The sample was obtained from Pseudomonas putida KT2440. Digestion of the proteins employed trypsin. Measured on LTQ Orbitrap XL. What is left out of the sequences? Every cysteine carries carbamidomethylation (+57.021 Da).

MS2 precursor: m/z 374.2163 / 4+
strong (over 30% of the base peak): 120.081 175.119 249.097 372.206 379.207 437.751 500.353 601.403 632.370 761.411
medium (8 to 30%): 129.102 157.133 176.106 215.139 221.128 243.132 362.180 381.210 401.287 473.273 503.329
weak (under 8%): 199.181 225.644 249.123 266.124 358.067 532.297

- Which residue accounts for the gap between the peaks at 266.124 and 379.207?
  A residue mass of 113.084, that of leucine or isoleucine (L/I), matches the observed gap of 113.083.

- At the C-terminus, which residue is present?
  Arginine, i.e. R.

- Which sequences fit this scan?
  QHIVAALEESLKR
Match confidence: high

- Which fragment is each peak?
  y1	175.119
internal LE-CO	215.139
internal LE	243.132
b2-NH3	249.097
b2	266.124
b3-NH3	362.180
y6-H2O²⁺	372.206
b3	379.207
y6²⁺	381.210
y7²⁺	437.751
y8²⁺	473.273
y4	503.329
y5	632.370
y6	761.411

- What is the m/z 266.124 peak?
  The m/z 266.124 peak is b2, meaning the first 2 residues (QH), charge 1+.